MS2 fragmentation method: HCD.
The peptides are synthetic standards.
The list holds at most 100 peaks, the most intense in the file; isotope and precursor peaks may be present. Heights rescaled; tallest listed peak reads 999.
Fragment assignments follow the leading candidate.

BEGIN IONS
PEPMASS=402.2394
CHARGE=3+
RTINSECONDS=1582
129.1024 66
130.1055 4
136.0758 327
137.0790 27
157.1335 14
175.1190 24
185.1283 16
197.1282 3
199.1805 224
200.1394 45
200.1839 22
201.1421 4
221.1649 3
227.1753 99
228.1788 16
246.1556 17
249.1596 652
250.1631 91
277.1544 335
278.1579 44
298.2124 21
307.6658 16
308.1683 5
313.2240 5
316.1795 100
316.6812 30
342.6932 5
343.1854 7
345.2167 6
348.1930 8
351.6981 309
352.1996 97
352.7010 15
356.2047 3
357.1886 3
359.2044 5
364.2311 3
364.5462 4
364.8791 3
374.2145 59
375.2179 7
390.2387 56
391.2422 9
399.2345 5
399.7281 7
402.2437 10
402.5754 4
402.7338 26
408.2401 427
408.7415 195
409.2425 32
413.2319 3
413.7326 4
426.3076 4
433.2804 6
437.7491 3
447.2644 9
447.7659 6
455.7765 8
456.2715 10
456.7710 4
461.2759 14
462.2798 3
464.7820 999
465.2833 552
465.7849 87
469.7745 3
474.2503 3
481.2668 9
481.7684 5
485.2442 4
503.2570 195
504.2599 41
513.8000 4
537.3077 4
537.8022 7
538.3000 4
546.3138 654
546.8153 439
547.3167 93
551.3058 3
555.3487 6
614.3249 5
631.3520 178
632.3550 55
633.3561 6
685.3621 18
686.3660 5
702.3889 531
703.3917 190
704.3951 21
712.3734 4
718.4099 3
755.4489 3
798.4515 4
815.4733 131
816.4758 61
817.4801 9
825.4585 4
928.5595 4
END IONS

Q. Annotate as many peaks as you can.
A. 175.1190: y1+ +R; 246.1556: y2+ +A; 374.2145: y3+ +Q; 503.2570: y4+ +E; 631.3520: y5+ +K; 316.1795: y5++; 702.3889: y6+ +A; 351.6981: y6++; 815.4733: y7+ +I; 408.2401: y7++; 928.5595: y8+ +L; 464.7820: y8++; 546.3138: y9++ +Y; 364.5462: y9+++; 277.1544: b2+ +IY; 390.2387: b3+ +L; 356.2047: y3-H2O+; 357.1886: y3-NH3+; 485.2442: y4-H2O+; 614.3249: y5-NH3+; 307.6658: y5-NH3++; 685.3621: y6-NH3+; 342.6932: y6-H2O++; 343.1854: y6-NH3++; 798.4515: y7-NH3+; 399.2345: y7-H2O++; 399.7281: y7-NH3++; 455.7765: y8-H2O++; 456.2715: y8-NH3++; 537.3077: y9-H2O++; 537.8022: y9-NH3++; 249.1596: a2+; 157.1335: internal IA-CO; 185.1283: internal IA; 199.1805: internal LI-CO; 200.1394: internal AK; 227.1753: internal LI; 298.2124: internal LIA; 313.2240: internal IAK; 426.3076: internal LIAK; 461.2759: internal YLIA; 136.0758: Y immonium; 137.0790: Y immonium isotope; 200.1839: internal LI-CO isotope; 201.1421: internal AK isotope; 228.1788: internal LI isotope; 250.1631: a2+ isotope; 278.1579: b2+ isotope; 308.1683: y5-NH3++ isotope; 316.6812: y5++ isotope; 352.1996: y6++ isotope; 352.7010: y6++ 2nd isotope; 364.8791: y9+++ isotope; 375.2179: y3+ isotope; 391.2422: b3+ isotope; 408.7415: y7++ isotope; 409.2425: y7++ 2nd isotope; 456.7710: y8-NH3++ isotope; 462.2798: internal YLIA isotope; 465.2833: y8++ isotope; 465.7849: y8++ 2nd isotope; 504.2599: y4+ isotope; 538.3000: y9-NH3++ isotope; 546.8153: y9++ isotope; 547.3167: y9++ 2nd isotope; 632.3550: y5+ isotope; 633.3561: y5+ 2nd isotope; 686.3660: y6-NH3+ isotope; 703.3917: y6+ isotope; 704.3951: y6+ 2nd isotope; 816.4758: y7+ isotope; 817.4801: y7+ 2nd isotope

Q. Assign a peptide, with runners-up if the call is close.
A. IYLIAKEQAR
Est. probability: 99%